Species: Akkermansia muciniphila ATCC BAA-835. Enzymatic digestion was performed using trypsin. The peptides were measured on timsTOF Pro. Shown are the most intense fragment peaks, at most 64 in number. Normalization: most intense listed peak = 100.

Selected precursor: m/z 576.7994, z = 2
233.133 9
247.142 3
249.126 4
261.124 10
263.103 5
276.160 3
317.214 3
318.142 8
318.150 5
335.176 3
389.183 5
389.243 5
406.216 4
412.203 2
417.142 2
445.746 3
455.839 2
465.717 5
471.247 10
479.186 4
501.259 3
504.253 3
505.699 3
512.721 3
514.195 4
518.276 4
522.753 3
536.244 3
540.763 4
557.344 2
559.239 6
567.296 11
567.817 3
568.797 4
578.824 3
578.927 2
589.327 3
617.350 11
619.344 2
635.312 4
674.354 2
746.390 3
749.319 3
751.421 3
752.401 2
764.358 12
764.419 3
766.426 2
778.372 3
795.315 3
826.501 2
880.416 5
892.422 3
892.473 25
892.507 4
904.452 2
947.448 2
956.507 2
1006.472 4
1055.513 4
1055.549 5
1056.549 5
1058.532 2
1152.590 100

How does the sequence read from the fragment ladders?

The 2+ precursor at m/z 576.7994 corresponds to a neutral mass of 1151.584 Da.

y series from the C-terminal end, starting value H2O + H+ (19.018):
y2 276.160: +257.142 = a gap (could be E + K, or R + T, in either order)
y3 389.243: +113.083 = L/I
y4 518.276: +129.033 = E
y5 617.350: +99.074 = V
y6 764.419: +147.069 = F
y? 892.473: +128.054 = a gap (could be Q, or A + G, in either order)
y? 1055.549: +163.076 = Y
Remainder from the last y ion to MH+: 97.04 = P

b series, N-terminal residue first, counted from a proton (1.007):
b2 261.124: +260.117 = a gap (could be L/I + M(+15.99), or P + Y, in either order)
b3 318.142: +57.018 = G
b4 389.183: +71.041 = A
b5 536.244: +147.061 = F
b6 635.312: +99.068 = V
b7 764.358: +129.046 = E
b9 1006.472: +242.114 = a gap (could be E + L/I, or N + Q, in either order)
What is left from the last b ion to MH+ less water: 128.11 = K

b 1006.472 plus y 276.160 differs from the neutral mass plus two protons by 129.03 = E

We match the spectrum to PYGAFVELEK, calculated mass 1151.586 Da. The masses do not tell L from I, so that choice is not read from the ladders.

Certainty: confident
Annotated peaks: [(276.160, "y2"), (389.243, "y3"), (518.276, "y4"), (617.350, "y5"), (764.419, "y6"), (892.473, "y8"), (1055.549, "y9"), (261.124, "b2"), (318.142, "b3"), (389.183, "b4"), (536.244, "b5"), (635.312, "b6"), (764.358, "b7"), (1006.472, "b9"), (501.259, "y4-NH3"), (1152.590, "p"), (471.247, "int VELE"), (1056.549, "y9 isotope")]